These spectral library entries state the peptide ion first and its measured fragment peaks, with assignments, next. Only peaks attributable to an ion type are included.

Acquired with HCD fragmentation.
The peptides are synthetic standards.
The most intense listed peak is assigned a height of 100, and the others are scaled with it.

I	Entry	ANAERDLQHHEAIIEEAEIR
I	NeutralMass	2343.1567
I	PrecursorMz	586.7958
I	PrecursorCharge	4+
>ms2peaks
102.055 7 E immonium
110.071 45 H immonium
158.092 6 a(2)+
169.061 5 b(2)-NH3+
173.091 7 internal AE-CO
175.119 30 y(1)+
186.087 3 b(2)+
201.086 10 internal AE
215.139 6 internal IE-CO
242.149 4 internal LQ
243.133 4 internal IE
267.109 7 internal HE
288.202 31 y(2)+
320.134 6 internal HEA-H2O
338.145 6 internal HEA
399.232 4 y(3)-H2O+
417.247 16 y(3)+
488.283 37 y(4)+
518.251 6 b(9)++
599.319 7 y(5)-H2O+
617.325 37 y(5)+
646.335 3 y(11)-H2O++
651.302 75 b(11)++
657.295 6 b(6)+
678.311 8 b(12)-NH3++
686.821 100 b(12)++
728.353 16 y(6)-H2O+
743.366 23 b(13)++
743.865 25 b(13)++ isotope
746.368 33 y(6)+
799.905 5 b(14)++
859.452 5 y(7)+
860.448 5 y(7)+ isotope
864.420 4 b(15)++
898.437 11 b(8)+
1007.495 6 a(9)+
1035.499 29 b(9)+
//
Confidence in the match: secure

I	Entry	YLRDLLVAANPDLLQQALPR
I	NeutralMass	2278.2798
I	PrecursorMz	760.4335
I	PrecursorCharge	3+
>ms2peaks
115.087 7 internal AA-CO
136.076 16 Y immonium
143.081 6 internal AA
143.117 4 internal VA-CO
158.092 5 y(1)-NH3+
171.112 5 internal VA
175.119 33 y(1)+
185.091 8 internal PD-CO
186.087 8 internal AN
201.123 6 internal DL-CO
212.103 9 internal NP
213.087 54 internal PD
213.160 4 internal LV
229.118 6 internal DL
242.150 8 internal LQ
255.145 29 y(2)-NH3+
257.124 15 internal QQ
272.171 100 y(2)+
326.170 36 internal PDL
327.130 6 internal NPD
328.162 6 internal QQA
342.201 5 internal DLL
368.231 5 y(3)-NH3+
370.208 4 internal LQQ
385.256 29 y(3)+
416.231 4 b(3)-NH3+
433.256 5 b(3)+
439.255 6 internal PDLL
440.213 4 internal NPDL
441.248 7 internal LQQA
456.291 36 y(4)+
472.785 4 b(8)++
531.260 5 b(4)-NH3+
548.281 13 b(4)+
567.322 16 y(5)-NH3+
575.830 5 y(10)++
584.350 46 y(5)+
644.338 8 b(5)-NH3+
661.370 19 b(5)+
662.850 15 b(12)-NH3++
695.382 20 y(6)-NH3+
712.409 78 y(6)+
746.460 17 a(6)+
757.424 5 b(6)-NH3+
774.450 77 b(6)+
808.464 4 y(7)-NH3+
825.494 60 y(7)+
873.519 63 b(7)+
921.544 6 y(8)-NH3+
938.577 65 y(8)+
944.557 49 b(8)+
987.599 29 a(9)+
1015.595 40 b(9)+
1036.584 4 y(9)-NH3+
1053.602 27 y(9)+
1101.634 19 a(10)+
1129.635 54 b(10)+
1133.636 7 y(10)-NH3+
1150.658 84 y(10)+
1264.695 11 y(11)+
1341.718 21 b(12)+
//
Confidence in the match: secure

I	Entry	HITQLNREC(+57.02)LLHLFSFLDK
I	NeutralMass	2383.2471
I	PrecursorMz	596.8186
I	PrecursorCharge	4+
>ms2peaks
110.071 100 H immonium
120.081 54 F immonium
129.102 39 y(1)-H2O+
130.086 17 y(1)-NH3+
147.113 27 y(1)+
223.155 43 a(2)+
233.163 6 internal LF-CO
242.150 6 internal QL
251.149 26 b(2)+
261.160 9 internal LF
262.139 16 y(2)+
375.222 6 y(3)+
505.936 22 b(12)+++
543.631 6 b(13)+++
576.785 20 b(9)++
609.324 11 y(5)+
633.323 44 b(10)++
689.867 44 b(11)++
738.378 7 y(6)-H2O+
749.884 6 b(12)-NH3++
756.391 20 y(6)+
758.395 17 b(12)++
869.474 13 y(7)+
1006.546 8 y(8)+
//
Confidence in the match: secure

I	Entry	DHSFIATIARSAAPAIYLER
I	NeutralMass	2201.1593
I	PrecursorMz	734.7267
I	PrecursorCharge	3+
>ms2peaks
110.071 3 H immonium
120.081 18 F immonium
136.076 7 Y immonium
175.119 7 y(1)+
225.098 8 a(2)+
253.093 61 b(2)+
322.115 9 b(3)-H2O+
340.125 10 b(3)+
431.247 4 y(7)++
469.184 5 b(4)-H2O+
487.192 4 b(4)+
600.286 7 b(5)+
659.373 5 y(12)++
662.344 4 b(13)-H2O++
671.343 7 b(13)++
696.388 15 y(19)+++
715.896 3 y(13)++
728.725 54 precursor-H2O+++
766.434 8 y(14)++
766.939 9 y(14)++ isotope
801.952 31 y(15)++
858.494 22 y(16)++
861.472 8 y(7)+
893.463 3 b(17)++
932.029 42 y(17)++
932.532 55 y(8)+
966.534 8 y(18)-H2O++
975.544 100 y(18)++
//
Confidence in the match: secure

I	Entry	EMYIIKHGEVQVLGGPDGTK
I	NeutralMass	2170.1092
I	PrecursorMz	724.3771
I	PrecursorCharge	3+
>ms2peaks
101.070 4 Q immonium
102.055 6 a(1)+
110.071 10 H immonium
129.102 32 y(1)-H2O+
130.086 6 y(1)-NH3+
136.076 44 Y immonium
147.113 13 y(1)+
155.080 4 internal GP
171.112 4 internal LG
185.092 32 internal PD-CO
213.087 5 internal PD
228.133 11 internal VQ
233.096 46 a(2)+
242.186 7 internal IK
243.080 4 b(2)-H2O+
249.160 14 internal YI-CO
261.090 37 b(2)+
270.108 7 internal GPD
277.154 9 internal YI
295.109 4 internal MY
305.182 31 y(3)+
324.130 6 internal HGE
327.128 6 internal GGPD
406.146 12 b(3)-H2O+
423.200 5 internal HGEV
424.152 20 b(3)+
477.255 6 y(10)-H2O++
499.250 5 y(5)-H2O+
517.259 20 y(5)+
519.227 10 b(4)-H2O+
537.238 7 b(4)+
542.267 10 b(9)-H2O++
551.280 12 b(9)++
574.284 23 y(6)+
591.801 7 b(10)-H2O++
600.306 6 y(12)++
600.810 7 b(10)++
613.292 8 y(7)-H2O+
631.303 100 y(7)+
650.327 8 b(5)+
655.829 6 b(11)-H2O++
656.330 8 b(11)-NH3++
688.848 6 y(14)-NH3++
697.356 25 y(14)++
726.369 5 y(8)-H2O+
744.388 75 y(8)+
761.403 14 y(15)++
778.418 5 b(6)+
817.946 10 y(16)++
843.456 44 y(9)+
874.481 11 y(17)++
897.458 6 b(7)-H2O+
947.506 4 y(18)-NH3++
954.482 15 b(8)-H2O+
956.017 10 y(18)++
971.508 10 y(10)+
1070.596 5 y(11)+
1101.545 5 b(9)+
1182.607 9 b(10)-H2O+
1200.595 7 b(10)+
1256.640 13 y(13)+
1328.653 4 b(11)+
1393.690 10 y(14)+
//
Confidence in the match: secure